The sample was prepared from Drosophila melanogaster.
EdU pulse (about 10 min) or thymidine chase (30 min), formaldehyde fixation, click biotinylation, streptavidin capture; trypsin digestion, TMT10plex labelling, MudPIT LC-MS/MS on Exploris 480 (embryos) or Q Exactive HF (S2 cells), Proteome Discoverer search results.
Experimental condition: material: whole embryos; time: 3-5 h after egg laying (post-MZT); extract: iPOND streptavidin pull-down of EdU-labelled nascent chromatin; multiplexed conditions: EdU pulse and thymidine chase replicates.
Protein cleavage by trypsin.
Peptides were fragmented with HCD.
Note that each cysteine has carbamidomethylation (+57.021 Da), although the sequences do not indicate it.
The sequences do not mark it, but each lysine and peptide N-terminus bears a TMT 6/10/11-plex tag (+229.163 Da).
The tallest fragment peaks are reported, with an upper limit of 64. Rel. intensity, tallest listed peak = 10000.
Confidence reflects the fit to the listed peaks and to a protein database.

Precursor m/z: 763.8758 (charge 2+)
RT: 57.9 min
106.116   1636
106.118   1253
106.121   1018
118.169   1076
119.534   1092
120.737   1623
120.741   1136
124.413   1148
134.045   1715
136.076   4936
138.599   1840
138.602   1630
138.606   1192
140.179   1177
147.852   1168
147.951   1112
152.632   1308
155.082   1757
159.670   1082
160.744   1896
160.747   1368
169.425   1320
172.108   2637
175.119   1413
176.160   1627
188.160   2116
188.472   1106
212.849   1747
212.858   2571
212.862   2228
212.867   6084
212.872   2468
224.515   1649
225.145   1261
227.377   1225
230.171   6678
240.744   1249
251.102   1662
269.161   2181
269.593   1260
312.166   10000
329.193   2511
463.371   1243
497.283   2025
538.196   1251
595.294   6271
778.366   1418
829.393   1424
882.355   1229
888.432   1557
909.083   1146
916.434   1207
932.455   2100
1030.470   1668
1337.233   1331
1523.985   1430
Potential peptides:
1. SYDYASNPAPGR, probability 0.99
PTMs: only the fixed ones; Precursor mass error: +0.4 ppm; Matched intensity: 37%; Bond coverage: 6 of 11; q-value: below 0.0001; Measured neutral mass: 1525.737 Da
Peaks accounted for:
- Y immonium, 136.08
- y1, 175.12
- cleaved tag, 230.17
- y3-NH3, 312.17
- y3, 329.19
- y5, 497.28
- b3, 595.29
- b5, 829.39
- a6, 888.43
- b6, 916.43
- y9, 932.46
- b7, 1030.47